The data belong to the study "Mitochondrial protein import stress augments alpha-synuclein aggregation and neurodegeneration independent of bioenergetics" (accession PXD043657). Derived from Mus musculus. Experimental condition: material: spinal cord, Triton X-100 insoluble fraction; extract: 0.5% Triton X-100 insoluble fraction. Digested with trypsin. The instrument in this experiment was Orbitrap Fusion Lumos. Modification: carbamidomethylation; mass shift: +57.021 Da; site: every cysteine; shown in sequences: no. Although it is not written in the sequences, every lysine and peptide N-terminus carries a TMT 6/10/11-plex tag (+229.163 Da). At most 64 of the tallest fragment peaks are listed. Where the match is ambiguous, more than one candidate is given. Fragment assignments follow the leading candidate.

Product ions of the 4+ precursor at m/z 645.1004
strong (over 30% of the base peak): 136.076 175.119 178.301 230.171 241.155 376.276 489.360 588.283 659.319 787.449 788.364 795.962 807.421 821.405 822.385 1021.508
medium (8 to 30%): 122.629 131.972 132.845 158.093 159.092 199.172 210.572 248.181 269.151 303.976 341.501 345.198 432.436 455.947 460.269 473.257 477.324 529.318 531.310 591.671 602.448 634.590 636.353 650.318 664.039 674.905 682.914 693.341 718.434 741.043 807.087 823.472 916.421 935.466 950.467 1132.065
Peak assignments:
376.276 y1 +K
489.360 y2 +L
602.448 y3 +L
682.914 y9^2+
795.962 y11^2+ +PE
664.039 y15^3+
345.198 b1 +D
473.257 b2 +Q
588.283 b3 +D
659.319 b4 +A
788.364 b5 +E
916.421 b6 +Q
787.449 y11-NH3^2+
136.076 imm(Y)
230.171 tag ion
Matches:
1. DQDAEQAPEYRGRTELLK (0.99)
Modified residues: only the fixed ones
Elemental formula: C105[13C]8H183N29[15N]2O37
Calculated monoisotopic mass: 2576.3600 Da
Error: +4.8 ppm
Intensity explained: 42%
Bonds covered: 11 of 17
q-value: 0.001
Species: Mus musculus
Stretches of unproven order: P8-E9, Y10-E15